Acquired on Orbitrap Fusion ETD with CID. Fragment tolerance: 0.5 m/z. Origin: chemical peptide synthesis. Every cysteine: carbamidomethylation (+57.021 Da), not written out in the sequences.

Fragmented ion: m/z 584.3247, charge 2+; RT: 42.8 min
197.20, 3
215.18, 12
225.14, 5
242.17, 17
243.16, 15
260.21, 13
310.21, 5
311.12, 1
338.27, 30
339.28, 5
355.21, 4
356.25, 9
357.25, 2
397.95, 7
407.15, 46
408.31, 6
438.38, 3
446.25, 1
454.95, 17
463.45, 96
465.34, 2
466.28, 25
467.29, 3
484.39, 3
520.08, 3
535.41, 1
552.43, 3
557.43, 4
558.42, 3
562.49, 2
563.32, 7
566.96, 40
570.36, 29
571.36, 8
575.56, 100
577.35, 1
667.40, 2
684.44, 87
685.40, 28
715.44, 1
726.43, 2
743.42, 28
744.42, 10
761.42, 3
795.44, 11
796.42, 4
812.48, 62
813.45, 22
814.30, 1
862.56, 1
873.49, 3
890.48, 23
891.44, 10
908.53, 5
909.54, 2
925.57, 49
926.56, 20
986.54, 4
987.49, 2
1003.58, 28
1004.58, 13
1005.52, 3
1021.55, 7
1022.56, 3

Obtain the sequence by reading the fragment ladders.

Since the precursor at m/z 584.3247 has charge 2+, its neutral mass is 1166.635 Da.

y ladder (C-terminus first), start = water + proton (19.018):
y2 260.21: +241.19 = maybe K/Q + L/I; order not shown
y3 407.15: +146.94 = F
y4 570.36: +163.21 = Y
y5 684.44: +114.08 = N
y6 812.48: +128.04 = K/Q
y7 925.57: +113.09 = L/I
Last y -> MH+ (whole peptide): 242.07 = maybe E + L/I, or K/Q + N; order not shown

Beginning at a proton (1.007), read the b ions from the N-terminus:
b? 356.25: +355.24 = an unassigned stretch
b? 484.39: +128.14 = K/Q
b? 761.42: +277.03 = maybe N + Y; order not shown
b? 1021.55: +260.13 = maybe E + M, or F + L/I, or L/I + M(+15.99), or P + Y; order not shown
Mass difference, last b ion to MH+ minus H2O: 128.08 = K/Q

Joining the ladders at b 1021.55 and y 260.21: 113.11 = L/I

What the steps support is <242.07>L(K/Q)NYFL(K/Q); they leave the rest open. I and L are not distinguished.

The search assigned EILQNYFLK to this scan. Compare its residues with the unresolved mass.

242.07 = EI (calculated 242.127)
The peptide's calculated mass is 1166.634 Da.

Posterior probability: 0.99
Ions assigned:
215.18: a2
225.14: b2-H2O
242.17: y2-H2O
260.21: y2
338.27: b3-H2O
356.25: b3
357.25: b3 isotope
407.15: y3
408.31: y3 isotope
463.45: y7++
466.28: b4-H2O
484.39: b4
520.08: y8++
552.43: y4-H2O
570.36: y4
571.36: y4 isotope
575.56: precursor-H2O++
667.40: y5-NH3
684.44: y5
685.40: y5 isotope
743.42: b6-H2O
761.42: b6
795.44: y6-NH3
796.42: y6-NH3 isotope
812.48: y6
813.45: y6 isotope
890.48: b7-H2O
925.57: y7
926.56: y7 isotope
1003.58: b8-H2O
1021.55: b8
1022.56: b8 isotope